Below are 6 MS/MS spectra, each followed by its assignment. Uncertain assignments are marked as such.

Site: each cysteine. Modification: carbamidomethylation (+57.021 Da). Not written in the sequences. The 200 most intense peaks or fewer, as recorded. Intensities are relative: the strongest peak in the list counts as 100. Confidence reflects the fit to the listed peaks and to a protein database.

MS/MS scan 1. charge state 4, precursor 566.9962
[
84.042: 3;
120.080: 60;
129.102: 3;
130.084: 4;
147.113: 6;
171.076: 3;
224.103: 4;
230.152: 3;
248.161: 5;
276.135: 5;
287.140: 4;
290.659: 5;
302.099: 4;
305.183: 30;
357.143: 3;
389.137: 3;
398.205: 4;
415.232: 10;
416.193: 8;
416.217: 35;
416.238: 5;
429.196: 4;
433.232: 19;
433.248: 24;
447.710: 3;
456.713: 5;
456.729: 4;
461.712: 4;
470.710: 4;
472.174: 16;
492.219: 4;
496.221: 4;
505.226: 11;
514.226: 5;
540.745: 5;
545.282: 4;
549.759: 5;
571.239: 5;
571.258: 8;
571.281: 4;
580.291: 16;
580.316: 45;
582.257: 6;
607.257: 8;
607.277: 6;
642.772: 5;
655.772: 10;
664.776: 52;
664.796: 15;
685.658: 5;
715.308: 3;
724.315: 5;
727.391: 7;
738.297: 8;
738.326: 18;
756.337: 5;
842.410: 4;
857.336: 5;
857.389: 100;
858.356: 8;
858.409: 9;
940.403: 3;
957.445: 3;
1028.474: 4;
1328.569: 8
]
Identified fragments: no assignments
Best match: no reliable match

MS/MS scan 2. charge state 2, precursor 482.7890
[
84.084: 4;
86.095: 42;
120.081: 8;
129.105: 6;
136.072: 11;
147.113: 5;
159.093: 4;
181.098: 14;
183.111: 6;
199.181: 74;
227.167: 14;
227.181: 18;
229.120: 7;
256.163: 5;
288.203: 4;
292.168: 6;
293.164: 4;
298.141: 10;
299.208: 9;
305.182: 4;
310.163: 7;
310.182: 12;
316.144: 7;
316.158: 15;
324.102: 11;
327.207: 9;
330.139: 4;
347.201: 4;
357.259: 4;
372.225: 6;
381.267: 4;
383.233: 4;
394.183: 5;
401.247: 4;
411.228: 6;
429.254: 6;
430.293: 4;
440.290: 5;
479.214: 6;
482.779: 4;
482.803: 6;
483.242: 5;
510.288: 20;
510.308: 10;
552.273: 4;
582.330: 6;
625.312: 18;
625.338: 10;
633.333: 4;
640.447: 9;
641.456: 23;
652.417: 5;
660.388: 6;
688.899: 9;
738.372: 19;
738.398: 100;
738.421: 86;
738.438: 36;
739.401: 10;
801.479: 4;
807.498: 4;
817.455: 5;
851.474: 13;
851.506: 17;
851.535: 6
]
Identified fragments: y1 (147.113), y2 (310.182), y4 (510.288), y5 (625.312), y6 (738.398), y7 (851.474), b2 (227.181), y1-H2O (129.105), y2-H2O (292.168), a2 (199.181), precursor^2 (482.779), internal IDS-H2O (298.141), internal IDS (316.144), internal DSIY (479.214), imm L/I (86.095), imm Y (136.072), y6 13C (739.401)
Best match: ILIDSIYK 0.95

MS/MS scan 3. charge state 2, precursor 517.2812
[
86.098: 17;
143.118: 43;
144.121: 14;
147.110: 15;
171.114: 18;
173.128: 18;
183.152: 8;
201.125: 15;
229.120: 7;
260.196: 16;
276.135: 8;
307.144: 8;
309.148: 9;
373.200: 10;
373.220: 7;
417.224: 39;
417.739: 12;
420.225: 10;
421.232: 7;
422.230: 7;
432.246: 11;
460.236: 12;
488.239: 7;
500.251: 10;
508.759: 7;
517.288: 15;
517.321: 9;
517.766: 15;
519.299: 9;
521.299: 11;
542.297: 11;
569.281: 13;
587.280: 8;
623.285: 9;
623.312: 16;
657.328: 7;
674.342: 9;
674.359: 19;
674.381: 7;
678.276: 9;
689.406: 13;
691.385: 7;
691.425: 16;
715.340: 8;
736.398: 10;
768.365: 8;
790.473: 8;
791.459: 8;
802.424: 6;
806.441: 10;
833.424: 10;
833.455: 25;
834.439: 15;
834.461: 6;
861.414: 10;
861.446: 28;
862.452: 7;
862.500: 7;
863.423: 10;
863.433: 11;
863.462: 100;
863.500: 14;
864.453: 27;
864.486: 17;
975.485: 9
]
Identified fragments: y1 (147.110), y3 (373.200), y4 (460.236), y5 (623.312), y6 (736.398), y7 (833.455), y7^2 (417.224), b2 (201.125), a2 (173.128), precursor-NH3^2 (508.759), precursor^2 (517.288), imm L/I (86.098), y7 13C (834.461)
Best match: SLPIYSPEK 0.95

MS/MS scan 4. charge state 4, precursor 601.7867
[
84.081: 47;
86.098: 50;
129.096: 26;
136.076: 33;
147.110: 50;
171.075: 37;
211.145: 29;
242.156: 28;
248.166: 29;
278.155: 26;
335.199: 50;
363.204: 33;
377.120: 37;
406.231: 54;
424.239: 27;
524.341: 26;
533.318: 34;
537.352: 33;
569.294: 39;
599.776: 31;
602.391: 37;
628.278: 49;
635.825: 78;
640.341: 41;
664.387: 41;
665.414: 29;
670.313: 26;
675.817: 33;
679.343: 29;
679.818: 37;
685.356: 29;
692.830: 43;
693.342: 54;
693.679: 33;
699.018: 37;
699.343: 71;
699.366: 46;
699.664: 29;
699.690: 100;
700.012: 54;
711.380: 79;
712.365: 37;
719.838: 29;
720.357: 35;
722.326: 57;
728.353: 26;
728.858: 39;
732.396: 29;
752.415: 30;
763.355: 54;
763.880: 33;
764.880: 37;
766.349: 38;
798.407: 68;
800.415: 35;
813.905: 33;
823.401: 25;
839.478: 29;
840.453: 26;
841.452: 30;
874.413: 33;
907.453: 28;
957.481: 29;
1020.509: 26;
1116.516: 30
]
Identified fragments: no assignments
Best match: no confident match

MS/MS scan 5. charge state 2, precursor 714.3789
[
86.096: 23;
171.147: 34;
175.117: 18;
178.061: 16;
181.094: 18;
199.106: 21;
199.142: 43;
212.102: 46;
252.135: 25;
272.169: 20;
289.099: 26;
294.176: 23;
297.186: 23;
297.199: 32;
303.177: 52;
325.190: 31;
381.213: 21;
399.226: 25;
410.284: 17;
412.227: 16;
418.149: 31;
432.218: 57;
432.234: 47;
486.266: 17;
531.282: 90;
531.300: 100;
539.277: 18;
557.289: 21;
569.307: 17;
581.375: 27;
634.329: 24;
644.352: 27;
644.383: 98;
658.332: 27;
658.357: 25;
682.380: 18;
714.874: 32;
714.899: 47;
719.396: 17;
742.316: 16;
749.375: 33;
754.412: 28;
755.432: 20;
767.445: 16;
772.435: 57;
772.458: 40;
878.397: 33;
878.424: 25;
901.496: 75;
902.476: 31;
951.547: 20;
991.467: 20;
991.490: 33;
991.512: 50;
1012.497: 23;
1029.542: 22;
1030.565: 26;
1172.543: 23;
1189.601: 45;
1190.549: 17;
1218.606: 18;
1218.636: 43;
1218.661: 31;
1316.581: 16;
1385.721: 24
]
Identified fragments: no assignments
Best match: no peptide assigned

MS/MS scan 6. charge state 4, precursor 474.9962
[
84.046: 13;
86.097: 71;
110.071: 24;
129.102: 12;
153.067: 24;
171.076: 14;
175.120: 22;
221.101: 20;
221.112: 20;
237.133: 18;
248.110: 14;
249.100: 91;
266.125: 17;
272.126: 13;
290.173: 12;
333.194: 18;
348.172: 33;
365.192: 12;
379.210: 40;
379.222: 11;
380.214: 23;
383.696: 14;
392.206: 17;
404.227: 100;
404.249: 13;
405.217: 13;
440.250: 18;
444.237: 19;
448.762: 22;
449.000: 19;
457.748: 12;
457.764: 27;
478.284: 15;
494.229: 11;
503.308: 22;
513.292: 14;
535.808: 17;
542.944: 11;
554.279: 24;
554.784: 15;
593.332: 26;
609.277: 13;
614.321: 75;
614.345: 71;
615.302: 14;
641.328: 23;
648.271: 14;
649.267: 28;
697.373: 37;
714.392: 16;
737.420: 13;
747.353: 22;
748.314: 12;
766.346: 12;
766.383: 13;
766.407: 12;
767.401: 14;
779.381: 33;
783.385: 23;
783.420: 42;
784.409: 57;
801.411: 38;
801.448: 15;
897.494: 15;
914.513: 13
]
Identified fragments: no assignments
Best match: no confident match

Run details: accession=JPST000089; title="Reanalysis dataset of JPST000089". The sample was taken from Homo sapiens. Conditions of this sample: strain: TIG-120; material: dermal fibroblast cells. Protease used: trypsin. The data come from TripleTOF 5600.